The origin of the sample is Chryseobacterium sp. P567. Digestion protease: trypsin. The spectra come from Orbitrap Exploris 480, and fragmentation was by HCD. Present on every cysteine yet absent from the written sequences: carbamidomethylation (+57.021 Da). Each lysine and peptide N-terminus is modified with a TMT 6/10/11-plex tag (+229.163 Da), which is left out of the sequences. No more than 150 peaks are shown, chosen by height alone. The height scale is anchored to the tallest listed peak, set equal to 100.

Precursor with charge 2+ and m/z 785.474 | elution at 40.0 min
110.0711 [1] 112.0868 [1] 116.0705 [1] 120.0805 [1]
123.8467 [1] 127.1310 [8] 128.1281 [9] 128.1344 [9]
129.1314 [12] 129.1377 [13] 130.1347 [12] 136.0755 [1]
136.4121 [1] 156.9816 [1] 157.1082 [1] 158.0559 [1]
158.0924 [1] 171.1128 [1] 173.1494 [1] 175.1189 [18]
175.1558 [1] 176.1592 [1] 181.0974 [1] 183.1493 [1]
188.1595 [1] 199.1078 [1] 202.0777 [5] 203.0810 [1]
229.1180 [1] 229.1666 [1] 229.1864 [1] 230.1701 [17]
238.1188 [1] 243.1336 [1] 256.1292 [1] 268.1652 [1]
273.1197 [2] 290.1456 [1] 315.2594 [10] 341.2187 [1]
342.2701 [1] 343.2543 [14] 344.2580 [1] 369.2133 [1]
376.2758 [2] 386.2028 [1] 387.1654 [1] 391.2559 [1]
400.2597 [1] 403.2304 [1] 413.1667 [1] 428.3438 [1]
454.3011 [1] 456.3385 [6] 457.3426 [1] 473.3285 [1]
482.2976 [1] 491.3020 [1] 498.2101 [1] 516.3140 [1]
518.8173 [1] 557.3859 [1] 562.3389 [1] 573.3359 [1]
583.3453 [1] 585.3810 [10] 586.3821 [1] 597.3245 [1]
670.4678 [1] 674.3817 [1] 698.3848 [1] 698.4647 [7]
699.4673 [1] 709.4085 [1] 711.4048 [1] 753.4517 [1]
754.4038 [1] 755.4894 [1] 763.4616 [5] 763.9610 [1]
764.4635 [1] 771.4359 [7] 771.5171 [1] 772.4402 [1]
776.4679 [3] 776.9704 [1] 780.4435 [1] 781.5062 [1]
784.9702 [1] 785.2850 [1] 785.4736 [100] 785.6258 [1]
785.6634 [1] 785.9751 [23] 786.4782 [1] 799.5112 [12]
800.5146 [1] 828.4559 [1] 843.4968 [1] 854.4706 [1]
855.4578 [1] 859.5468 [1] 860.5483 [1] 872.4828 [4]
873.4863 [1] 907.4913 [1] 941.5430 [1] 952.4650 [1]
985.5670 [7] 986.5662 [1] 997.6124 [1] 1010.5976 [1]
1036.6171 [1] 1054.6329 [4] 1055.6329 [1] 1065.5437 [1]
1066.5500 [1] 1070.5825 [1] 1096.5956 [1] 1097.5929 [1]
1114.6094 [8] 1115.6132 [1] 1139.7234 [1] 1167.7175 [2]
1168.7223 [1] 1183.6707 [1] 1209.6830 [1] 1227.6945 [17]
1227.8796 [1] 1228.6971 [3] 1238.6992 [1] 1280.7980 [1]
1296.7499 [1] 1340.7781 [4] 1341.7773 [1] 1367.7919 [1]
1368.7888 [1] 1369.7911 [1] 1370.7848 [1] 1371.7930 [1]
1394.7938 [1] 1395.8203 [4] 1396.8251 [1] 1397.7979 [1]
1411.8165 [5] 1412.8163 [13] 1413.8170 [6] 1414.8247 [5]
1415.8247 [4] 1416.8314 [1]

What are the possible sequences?
IIELTPTGIIDR
Probability correct: 99%

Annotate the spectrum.
* 112.0868 = Imm-R-NH3
* 127.1310 = tag reporter
* 128.1281 = tag reporter
* 128.1344 = tag reporter
* 129.1314 = tag reporter
* 129.1377 = tag reporter
* 130.1347 = tag reporter
* 157.1082 = y1-H2O+
* 158.0924 = y1-NH3+
* 171.1128 = internal GI
* 175.1189 = y1+
* 181.0974 = internal TP-H2O
* 199.1078 = internal TP
* 229.1180 = internal ID
* 230.1701 = intact tag
* 238.1188 = internal PTG-H2O
* 243.1336 = internal IE
* 256.1292 = internal PTG
* 273.1197 = y2-NH3+
* 290.1456 = y2+
* 315.2594 = a1+
* 343.2543 = b1+
* 344.2580 = b1+ M+1
* 369.2133 = internal PTGI
* 386.2028 = y3-NH3+
* 403.2304 = y3+
* 428.3438 = a2+
* 456.3385 = b2+
* 457.3426 = b2+ M+1
* 482.2976 = internal PTGII
* 516.3140 = y4+
* 557.3859 = a3+
* 573.3359 = y5+
* 585.3810 = b3+
* 586.3821 = b3+ M+1
* 597.3245 = internal PTGIID
* 670.4678 = a4+
* 674.3817 = y6+
* 698.4647 = b4+
* 699.4673 = b4+ M+1
* 754.4038 = y7-NH3+
* 771.4359 = y7+
* 771.5171 = a5+
* 772.4402 = y7+ M+1
* 776.4679 = p-H2O++
* 776.9704 = p-H2O++ M+1
* 781.5062 = b5-H2O+
* 785.4736 = p++
* 785.9751 = p++ M+1
* 786.4782 = p++ M+2
* 799.5112 = b5+
* 800.5146 = b5+ M+1
* 854.4706 = y8-H2O+
* 855.4578 = y8-NH3+
* 872.4828 = y8+
* 873.4863 = y8+ M+1
* 985.5670 = y9+
* 986.5662 = y9+ M+1
* 997.6124 = b7+
* 1036.6171 = b8-H2O+
* 1054.6329 = b8+
* 1055.6329 = b8+ M+1
* 1096.5956 = y10-H2O+
* 1097.5929 = y10-H2O+ M+1
* 1114.6094 = y10+
* 1115.6132 = y10+ M+1
* 1139.7234 = a9+
* 1167.7175 = b9+
* 1168.7223 = b9+ M+1
* 1209.6830 = y11-H2O+
* 1227.6945 = y11+
* 1228.6971 = y11+ M+1
* 1280.7980 = b10+
* 1395.8203 = b11+
* 1396.8251 = b11+ M+1

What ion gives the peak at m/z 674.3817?
The ion y6+ gives the peak at m/z 674.3817; it corresponds to the last 6 residues (TGIIDR), charge 1+.